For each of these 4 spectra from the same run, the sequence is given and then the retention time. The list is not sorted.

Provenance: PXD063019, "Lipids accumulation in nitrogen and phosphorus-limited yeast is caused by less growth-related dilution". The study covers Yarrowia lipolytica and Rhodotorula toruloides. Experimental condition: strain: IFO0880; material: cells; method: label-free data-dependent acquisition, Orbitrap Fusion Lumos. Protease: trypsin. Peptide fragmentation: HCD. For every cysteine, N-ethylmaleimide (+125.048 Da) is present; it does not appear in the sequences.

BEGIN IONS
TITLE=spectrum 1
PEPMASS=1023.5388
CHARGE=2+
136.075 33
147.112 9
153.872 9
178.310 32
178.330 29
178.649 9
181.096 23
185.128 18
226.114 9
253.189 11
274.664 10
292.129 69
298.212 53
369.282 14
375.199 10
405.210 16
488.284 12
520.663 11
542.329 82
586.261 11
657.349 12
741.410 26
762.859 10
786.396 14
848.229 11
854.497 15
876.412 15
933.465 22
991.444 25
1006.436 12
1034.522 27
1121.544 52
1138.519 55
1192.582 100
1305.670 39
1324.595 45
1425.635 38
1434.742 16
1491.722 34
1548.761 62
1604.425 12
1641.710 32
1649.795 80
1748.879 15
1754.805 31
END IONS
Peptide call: LALVTGGEIASTFEDPQAVK (confidence 0.99)
Peaks accounted for: y1+ (147.112) | b2+ (185.128) | b3+ (298.212) | y5+ (542.329) | y6+ (657.349) | b8+ (741.410) | y7+ (786.396) | b9+ (854.497) | y8+ (933.465) | y9+ (1034.522) | y10+ (1121.544) | y11+ (1192.582) | y12+ (1305.670) | y14+ (1491.722) | y15+ (1548.761) | y16+ (1649.795) | y17+ (1748.879)
Probable second peptide in the scan: YQLSETWFDEQMLNNK, 2+, precursor 1023.46. Ions: b2+ (292.129) | y3+ (375.199) | b3+ (405.210) | y4+ (488.284) | y8+ (991.444) | y9+ (1138.519) | y10+ (1324.595) | y11+ (1425.635) | y13+ (1641.710) | y14+ (1754.805)
RT (min): 78.1

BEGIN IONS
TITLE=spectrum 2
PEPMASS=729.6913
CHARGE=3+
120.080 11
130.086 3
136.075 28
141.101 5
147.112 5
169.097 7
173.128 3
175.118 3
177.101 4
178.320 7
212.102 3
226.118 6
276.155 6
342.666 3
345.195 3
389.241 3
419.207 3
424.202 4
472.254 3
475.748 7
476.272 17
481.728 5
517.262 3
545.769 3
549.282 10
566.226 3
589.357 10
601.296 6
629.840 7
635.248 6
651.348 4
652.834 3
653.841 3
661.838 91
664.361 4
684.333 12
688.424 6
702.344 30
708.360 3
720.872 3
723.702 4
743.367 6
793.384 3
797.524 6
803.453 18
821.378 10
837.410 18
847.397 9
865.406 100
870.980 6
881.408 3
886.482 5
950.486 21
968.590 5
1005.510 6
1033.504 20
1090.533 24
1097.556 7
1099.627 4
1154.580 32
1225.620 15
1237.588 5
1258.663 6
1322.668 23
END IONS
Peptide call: VRTDETYPAGFM(+15.99)DVISIEK (confidence 0.99)
Peaks accounted for: b2-NH3++ (120.080) | y1-NH3+ (130.086) | immonium Y (136.075) | int PA-CO (141.101) | y1+ (147.112) | int PA (169.097) | int PAG (226.118) | y2+ (276.155) | b6-H2O++ (342.666) | y3+ (389.241) | b7-H2O++ (424.202) | b4+ (472.254) | y8++ (475.748) | y4+ (476.272) | b8++ (481.728) | y9++ (549.282) | y5+ (589.357) | b5+ (601.296) | y12-CH4SO++ (629.840) | int PAGFM(+15.99)D (635.248) | y12-H2O++ (652.834) | y12++ (661.838) | b6-H2O+ (684.333) | y6+ (688.424) | b6+ (702.344) | prec-CH4SO+++ (708.360) | y13++ (743.367) | y7+ (803.453) | a7+ (837.410) | b7-H2O+ (847.397) | b7+ (865.406) | y8+ (950.486) | b9+ (1033.504) | y9+ (1097.556) | y10+ (1154.580) | y11+ (1225.620) | b11+ (1237.588) | y12-CH4SO+ (1258.663) | y12+ (1322.668)
RT (min): 77.1

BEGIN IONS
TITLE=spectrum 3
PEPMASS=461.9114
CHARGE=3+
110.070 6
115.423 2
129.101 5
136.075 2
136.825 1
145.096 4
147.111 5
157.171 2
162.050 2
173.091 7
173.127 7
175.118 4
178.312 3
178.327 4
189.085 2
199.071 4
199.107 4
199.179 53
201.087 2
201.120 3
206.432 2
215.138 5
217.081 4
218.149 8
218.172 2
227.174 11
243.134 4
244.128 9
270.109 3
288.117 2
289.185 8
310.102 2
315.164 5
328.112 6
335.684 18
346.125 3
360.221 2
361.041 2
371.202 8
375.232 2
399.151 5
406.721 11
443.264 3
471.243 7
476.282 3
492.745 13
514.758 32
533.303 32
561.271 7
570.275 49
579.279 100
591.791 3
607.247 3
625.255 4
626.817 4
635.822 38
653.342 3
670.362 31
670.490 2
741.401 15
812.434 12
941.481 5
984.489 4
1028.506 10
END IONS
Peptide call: IIESEAAHGTVTR (confidence 0.99)
Peaks accounted for: immonium H (110.070) | int EA-CO (173.091) | y1+ (175.118) | int ES-CO (189.085) | int ES-H2O (199.071) | a2+ (199.179) | int EA (201.087) | int IE-CO (215.138) | int ES (217.081) | b2+ (227.174) | int IE (243.134) | int SEA-H2O (270.109) | int SEA (288.117) | int ESE-H2O (328.112) | y6++ (335.684) | int ESE (346.125) | y7++ (371.202) | y3+ (375.232) | y8++ (406.721) | y9++ (471.243) | y4+ (476.282) | y10++ (514.758) | y5+ (533.303) | y11-H2O++ (570.275) | y11++ (579.279) | y12-H2O++ (626.817) | y12++ (635.822) | y6+ (670.362) | y7+ (741.401) | y8+ (812.434) | y9+ (941.481) | y10+ (1028.506)
RT (min): 24.0

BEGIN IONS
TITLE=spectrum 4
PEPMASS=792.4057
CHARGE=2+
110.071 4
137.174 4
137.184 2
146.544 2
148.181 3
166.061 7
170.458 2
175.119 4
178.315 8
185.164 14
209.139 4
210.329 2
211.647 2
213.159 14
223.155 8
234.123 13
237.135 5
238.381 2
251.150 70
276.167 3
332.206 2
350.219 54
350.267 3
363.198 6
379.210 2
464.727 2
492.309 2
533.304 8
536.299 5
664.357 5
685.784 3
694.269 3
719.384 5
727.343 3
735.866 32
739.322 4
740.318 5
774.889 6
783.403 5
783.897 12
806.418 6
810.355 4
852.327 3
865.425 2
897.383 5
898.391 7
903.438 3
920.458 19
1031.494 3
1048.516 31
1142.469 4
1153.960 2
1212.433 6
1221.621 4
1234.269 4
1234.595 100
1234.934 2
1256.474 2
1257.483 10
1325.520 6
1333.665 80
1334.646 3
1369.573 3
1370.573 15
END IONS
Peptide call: LHVWQNSWGLSTR (confidence 0.99)
Peaks accounted for: immonium H (110.071) | y1+ (175.119) | int HV-CO (209.139) | a2+ (223.155) | int HV (237.135) | b2+ (251.150) | y2+ (276.167) | b3-H2O+ (332.206) | b3+ (350.219) | y3+ (363.198) | y5+ (533.304) | b4+ (536.299) | b5+ (664.357) | y6+ (719.384) | y12++ (735.866) | prec-H2O++ (783.403) | prec-NH3++ (783.897) | y7+ (806.418) | b7+ (865.425) | y8-NH3+ (903.438) | y8+ (920.458) | y9-NH3+ (1031.494) | y9+ (1048.516) | b10+ (1221.621) | y10+ (1234.595) | y11+ (1333.665)
RT (min): 58.6